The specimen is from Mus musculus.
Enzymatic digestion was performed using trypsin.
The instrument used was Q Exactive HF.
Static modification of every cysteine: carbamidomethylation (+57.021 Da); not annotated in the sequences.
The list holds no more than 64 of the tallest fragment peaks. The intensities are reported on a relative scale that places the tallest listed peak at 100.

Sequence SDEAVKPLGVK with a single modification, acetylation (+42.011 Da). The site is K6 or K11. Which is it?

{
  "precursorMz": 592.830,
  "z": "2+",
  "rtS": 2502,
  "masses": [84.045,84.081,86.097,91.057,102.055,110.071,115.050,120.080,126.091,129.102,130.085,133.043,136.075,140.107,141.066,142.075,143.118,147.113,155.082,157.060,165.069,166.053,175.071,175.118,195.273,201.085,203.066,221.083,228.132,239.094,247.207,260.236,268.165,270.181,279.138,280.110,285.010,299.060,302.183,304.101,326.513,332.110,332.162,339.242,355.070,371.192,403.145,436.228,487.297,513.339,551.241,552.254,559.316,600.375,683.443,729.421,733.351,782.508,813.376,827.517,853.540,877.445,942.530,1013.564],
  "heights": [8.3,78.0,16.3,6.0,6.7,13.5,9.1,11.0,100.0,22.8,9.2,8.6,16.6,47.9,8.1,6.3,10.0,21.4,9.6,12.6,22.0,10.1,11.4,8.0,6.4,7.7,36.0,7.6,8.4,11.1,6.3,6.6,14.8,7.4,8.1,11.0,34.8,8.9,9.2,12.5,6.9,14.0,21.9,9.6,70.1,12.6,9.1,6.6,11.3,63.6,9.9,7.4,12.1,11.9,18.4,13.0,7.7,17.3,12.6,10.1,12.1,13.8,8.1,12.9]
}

The site of modification is K6; the peptide is SDEAVK(ac)PLGVK. Compatible with y(1) at 147.113 and y(5) at 513.339: K6. Not compatible: K11.

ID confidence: firm, 99%
What each peak is:
147.113 y(1) +K
513.339 y(5)
683.443 y(6) +K(ac)
782.508 y(7) +V
853.540 y(8) +A
203.066 b(2) +SD
332.110 b(3) +E
403.145 b(4) +A
129.102 y(1)-H2O
130.085 y(1)-NH3
175.071 a(2)
268.165 PLG internal
270.181 LGV internal
84.045 immonium E-H2O
84.081 immonium K-NH3
86.097 immonium L/I
102.055 immonium E
126.091 immonium K(ac)-NH3
143.118 immonium K(ac)